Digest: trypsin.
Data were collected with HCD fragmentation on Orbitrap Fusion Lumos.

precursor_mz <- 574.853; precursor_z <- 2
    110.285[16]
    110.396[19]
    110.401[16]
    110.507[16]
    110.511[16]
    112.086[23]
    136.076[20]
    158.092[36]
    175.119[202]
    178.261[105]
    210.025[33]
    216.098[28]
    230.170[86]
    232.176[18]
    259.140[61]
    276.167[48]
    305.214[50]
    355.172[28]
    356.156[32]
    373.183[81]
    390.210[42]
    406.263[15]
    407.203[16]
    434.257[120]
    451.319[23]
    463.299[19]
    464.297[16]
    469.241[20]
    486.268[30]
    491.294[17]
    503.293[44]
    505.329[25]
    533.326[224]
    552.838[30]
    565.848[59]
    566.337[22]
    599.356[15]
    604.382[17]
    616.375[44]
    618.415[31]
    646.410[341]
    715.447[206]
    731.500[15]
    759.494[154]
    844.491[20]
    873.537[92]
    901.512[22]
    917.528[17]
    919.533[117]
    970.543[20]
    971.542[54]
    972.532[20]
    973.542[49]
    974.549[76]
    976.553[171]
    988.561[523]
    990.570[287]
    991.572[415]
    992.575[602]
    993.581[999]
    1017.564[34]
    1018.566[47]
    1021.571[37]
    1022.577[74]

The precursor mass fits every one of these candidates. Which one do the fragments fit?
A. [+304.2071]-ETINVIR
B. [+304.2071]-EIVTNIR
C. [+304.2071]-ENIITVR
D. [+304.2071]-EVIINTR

It is D, [+304.2071]-EVIINTR.

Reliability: confident, 99%
What each peak is:
112.086 → immonium R-17
158.092 → y1-17
175.119 → y1
259.140 → y2-17
276.167 → y2
305.214 → intact tag
373.183 → y3-17
390.210 → y3
406.263 → a1
434.257 → b1
486.268 → y4-17
503.293 → y4
505.329 → a2
533.326 → b2
565.848 → p-18^2
566.337 → p-17^2
599.356 → y5-17
616.375 → y5
618.415 → a3
646.410 → b3
715.447 → y6
731.500 → a4
759.494 → b4
873.537 → b5